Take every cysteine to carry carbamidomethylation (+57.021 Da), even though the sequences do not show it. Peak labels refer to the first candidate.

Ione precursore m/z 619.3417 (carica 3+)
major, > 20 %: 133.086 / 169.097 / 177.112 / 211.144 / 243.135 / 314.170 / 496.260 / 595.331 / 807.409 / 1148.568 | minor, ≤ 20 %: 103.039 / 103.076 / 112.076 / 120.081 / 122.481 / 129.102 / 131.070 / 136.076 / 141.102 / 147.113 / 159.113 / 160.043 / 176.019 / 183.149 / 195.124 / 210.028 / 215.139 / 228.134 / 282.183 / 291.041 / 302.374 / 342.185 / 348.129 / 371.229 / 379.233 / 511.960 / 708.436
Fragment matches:
m/z 496.26: y4
m/z 595.33: y5 +V
m/z 807.41: y7 +PD
m/z 1148.57: y10 +PLM
m/z 243.14: b2 +LE
m/z 314.17: b3 +A
m/z 708.44: b7
m/z 215.14: a2
m/z 282.18: internal ALP
m/z 342.19: internal PLM
m/z 379.23: internal PALP
Interpretation: LEALPALPLMPDVPHSR, probability 0.90
Molecular formula: C84H138N22O23S | Precursor mass error: +0.4 ppm | Intensity explained: 42% | Bond coverage: 6 of 16 | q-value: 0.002 | Observed mass: 1855.003 Da

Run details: The proteins were cleaved with trypsin. The data come from Orbitrap Fusion. Multiply charged fragments may be listed at their singly charged m/z, since the data were charge-deconvoluted.